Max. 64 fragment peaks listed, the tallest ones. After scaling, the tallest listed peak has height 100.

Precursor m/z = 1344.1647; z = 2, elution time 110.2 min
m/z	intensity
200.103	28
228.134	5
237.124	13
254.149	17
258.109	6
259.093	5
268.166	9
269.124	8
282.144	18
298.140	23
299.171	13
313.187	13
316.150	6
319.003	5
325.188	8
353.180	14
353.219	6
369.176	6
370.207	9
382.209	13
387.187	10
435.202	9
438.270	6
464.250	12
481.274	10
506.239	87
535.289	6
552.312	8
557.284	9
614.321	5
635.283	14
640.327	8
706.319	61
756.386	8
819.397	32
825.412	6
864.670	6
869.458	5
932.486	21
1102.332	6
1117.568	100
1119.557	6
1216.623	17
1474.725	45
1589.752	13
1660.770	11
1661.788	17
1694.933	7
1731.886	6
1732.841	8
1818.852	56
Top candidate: DSIAQVAAISAADEEVGQLIAEAMER 99%
Mods: none
Elemental formula: C112H187N31O43S
Calculated mass: 2686.3120 Da
Precursor error: +1.1 ppm
Share of listed intensity explained: 74%
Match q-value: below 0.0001
From protein: Chaperonin GroEL (groL, A0A0B6APH8)
Organism: Priestia megaterium
Residues whose order the peaks leave open: D1-I3, Q5-V6, S10-A11, G17-Q18, M24-R26
Identified fragments: 1117.568 [y10], 506.239 [y4], 706.319 [y6], 1818.852 [y17], 1474.725 [y13], 819.397 [y7], 200.103 [int. AQ], 298.140 [b3-H2O], 932.486 [y8], 1216.623 [y11], 1661.788 [y15 isotope], 635.283 [y5], 299.171 [int. AQV], 313.187 [int. IAQ], 1589.752 [y14], 1660.770 [y15], 387.187 [b4], 370.207 [int. AQVA], 435.202 [y3], 756.386 [b8], 369.176 [b4-H2O], 316.150 [b3], 258.109 [int. AAD], 614.321 [b6], 259.093 [int. EE], 228.134 [int. QV]

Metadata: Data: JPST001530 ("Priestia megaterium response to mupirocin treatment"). This one is from Priestia megaterium NBRC 15308 = ATCC 14581. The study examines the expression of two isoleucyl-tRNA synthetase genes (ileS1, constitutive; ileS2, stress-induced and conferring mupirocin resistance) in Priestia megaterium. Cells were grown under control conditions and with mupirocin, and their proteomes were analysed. Sample details: strain: NBRC 15308 (ATCC 14581). Proteins were cut into peptides with trypsin. Data acquired on Q Exactive.